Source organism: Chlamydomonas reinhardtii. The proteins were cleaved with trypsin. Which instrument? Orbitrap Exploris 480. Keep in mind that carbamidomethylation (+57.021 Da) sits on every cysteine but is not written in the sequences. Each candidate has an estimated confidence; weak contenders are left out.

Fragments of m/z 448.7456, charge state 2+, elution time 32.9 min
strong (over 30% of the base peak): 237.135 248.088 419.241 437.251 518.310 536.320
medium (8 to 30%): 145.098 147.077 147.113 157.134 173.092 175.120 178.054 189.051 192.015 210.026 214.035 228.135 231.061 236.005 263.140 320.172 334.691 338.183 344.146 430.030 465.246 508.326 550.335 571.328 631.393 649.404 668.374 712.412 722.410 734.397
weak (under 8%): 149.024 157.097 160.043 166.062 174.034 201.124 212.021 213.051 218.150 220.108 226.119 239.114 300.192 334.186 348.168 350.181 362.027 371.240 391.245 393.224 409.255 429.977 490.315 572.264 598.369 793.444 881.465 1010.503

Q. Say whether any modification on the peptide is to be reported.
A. Modifications to report: none.

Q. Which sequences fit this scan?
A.
1. VHTVVIND [0.95]

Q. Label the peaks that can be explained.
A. b5 = 536.320; b4 = 437.251; b2 = 237.135; b5-H2O = 518.310; b4-H2O = 419.241; y2 = 248.088; y2-NH3 = 231.061; b3 = 338.183; a5 = 508.326; b6 = 649.404; b6-H2O = 631.393; internal IN = 228.135; b3-H2O = 320.172; y3-NH3 = 344.146; internal TV = 201.124; internal HT = 239.114; internal TVV = 300.192; a4 = 409.255

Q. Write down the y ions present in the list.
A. y2.

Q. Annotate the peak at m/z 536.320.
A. The peak at m/z 536.320 is assigned to b5, which represents the first 5 residues (VHTVV), charge 1+.

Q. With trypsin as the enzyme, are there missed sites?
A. Missed cleavages: none.